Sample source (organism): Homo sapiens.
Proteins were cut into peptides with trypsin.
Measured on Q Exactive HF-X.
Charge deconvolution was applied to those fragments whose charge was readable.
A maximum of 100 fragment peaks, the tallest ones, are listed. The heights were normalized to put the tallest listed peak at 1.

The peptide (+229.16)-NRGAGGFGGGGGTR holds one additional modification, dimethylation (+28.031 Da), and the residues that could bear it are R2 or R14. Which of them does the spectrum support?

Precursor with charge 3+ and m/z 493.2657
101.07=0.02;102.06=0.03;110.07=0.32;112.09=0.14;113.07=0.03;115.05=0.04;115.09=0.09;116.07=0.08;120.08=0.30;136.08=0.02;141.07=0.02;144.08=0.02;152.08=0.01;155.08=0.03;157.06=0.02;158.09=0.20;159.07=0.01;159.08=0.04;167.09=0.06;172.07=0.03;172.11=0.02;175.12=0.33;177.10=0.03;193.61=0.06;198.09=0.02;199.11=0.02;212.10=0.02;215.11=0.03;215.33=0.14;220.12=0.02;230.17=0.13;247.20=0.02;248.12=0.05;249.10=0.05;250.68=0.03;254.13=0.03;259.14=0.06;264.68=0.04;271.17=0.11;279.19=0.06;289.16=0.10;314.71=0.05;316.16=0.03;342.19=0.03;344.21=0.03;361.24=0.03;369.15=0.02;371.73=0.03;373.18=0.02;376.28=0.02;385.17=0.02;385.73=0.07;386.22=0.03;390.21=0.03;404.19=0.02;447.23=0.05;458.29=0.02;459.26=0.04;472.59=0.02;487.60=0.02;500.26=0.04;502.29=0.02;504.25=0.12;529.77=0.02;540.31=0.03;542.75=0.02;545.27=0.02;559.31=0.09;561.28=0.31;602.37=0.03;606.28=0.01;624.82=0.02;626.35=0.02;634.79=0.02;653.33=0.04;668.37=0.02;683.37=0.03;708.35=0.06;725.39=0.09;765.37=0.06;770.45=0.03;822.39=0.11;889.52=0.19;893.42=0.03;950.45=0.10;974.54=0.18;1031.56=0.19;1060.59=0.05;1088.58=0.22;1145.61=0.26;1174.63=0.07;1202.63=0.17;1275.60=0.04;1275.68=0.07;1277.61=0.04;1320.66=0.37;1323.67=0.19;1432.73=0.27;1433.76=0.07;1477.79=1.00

The answer is R2, corresponding to (+229.16)-NR(+28.03)GAGGFGGGGGTR. Supporting ion data: y(1) at 175.12, y(7) at 561.28 and b(11) at 1145.61. Fit: R2, not R14.

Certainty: probable, 90%
Peak assignments: 1477.79 [precursor] | 175.12 [y(1)] | 561.28 [y(7)] | 120.08 [immonium F] | 1145.61 [b(11)] | 1088.58 [b(10)] | 158.09 [y(1)-17] | 1031.56 [b(9)] | 974.54 [b(8)] | 1202.63 [b(12)] | 112.09 [immonium R-17] | 230.17 [tag ion] | 504.25 [y(6)] | 822.39 [y(10)] | 950.45 [y(12)] | 385.73 [b(6)^2+] | 1174.63 [a(12)] | 765.37 [y(9)] | 259.14 [y(2)-17] | 708.35 [y(8)] | 1060.59 [a(10)] | 447.23 [y(5)] | 459.26 [b(7)^2+] | 264.68 [b(2)^2+] | 390.21 [y(4)] | 893.42 [y(11)] | 316.16 [y(3)-17] | 770.45 [b(6)] | 172.07 [internal-GGG] | 215.11 [y(5)-18^2+] | 344.21 [b(1)] | 487.60 [precursor-17^3+] | 373.18 [y(4)-17]